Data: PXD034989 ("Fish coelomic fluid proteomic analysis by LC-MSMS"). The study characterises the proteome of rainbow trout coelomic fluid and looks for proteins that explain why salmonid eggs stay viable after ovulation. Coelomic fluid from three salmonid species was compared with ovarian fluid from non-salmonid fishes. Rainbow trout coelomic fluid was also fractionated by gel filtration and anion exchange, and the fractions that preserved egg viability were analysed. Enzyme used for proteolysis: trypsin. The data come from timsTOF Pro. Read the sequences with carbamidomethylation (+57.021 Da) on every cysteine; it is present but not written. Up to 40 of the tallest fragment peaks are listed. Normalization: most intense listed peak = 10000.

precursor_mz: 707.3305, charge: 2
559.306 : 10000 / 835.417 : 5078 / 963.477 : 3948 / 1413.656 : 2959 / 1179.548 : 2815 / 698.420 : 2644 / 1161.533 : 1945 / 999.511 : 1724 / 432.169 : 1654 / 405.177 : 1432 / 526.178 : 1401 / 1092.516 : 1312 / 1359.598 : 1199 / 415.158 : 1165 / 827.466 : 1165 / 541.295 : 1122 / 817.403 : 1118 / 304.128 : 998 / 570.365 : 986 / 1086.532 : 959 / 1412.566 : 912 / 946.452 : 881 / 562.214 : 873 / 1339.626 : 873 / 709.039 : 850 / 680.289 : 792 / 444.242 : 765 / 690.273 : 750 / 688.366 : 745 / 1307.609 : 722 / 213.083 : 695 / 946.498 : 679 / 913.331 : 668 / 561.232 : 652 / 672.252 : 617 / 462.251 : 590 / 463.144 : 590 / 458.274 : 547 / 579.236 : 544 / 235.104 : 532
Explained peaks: 235.10: b2, 304.13: b3-H2O, 405.18: int QEF, 432.17: int SSEQ, 444.24: y4-H2O, 462.25: y4, 541.30: y5-H2O, 559.31: y5, 561.23: b5-H2O, 562.21: b5-NH3, 579.24: b5, 688.37: y6-H2O, 690.27: b6-H2O, 817.40: y7-H2O, 835.42: y7, 946.45: y8-NH3, 963.48: y8, 1092.52: y9, 1161.53: y10-H2O, 1179.55: y10
Peptide call: FSSEQEFPDLSK
Estimated probability: 0.99
Molecular formula: C63H92N14O23
Bond coverage: 6 of 11
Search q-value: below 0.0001
Order taken from the database: F1-S2, E6-F7, D9-K12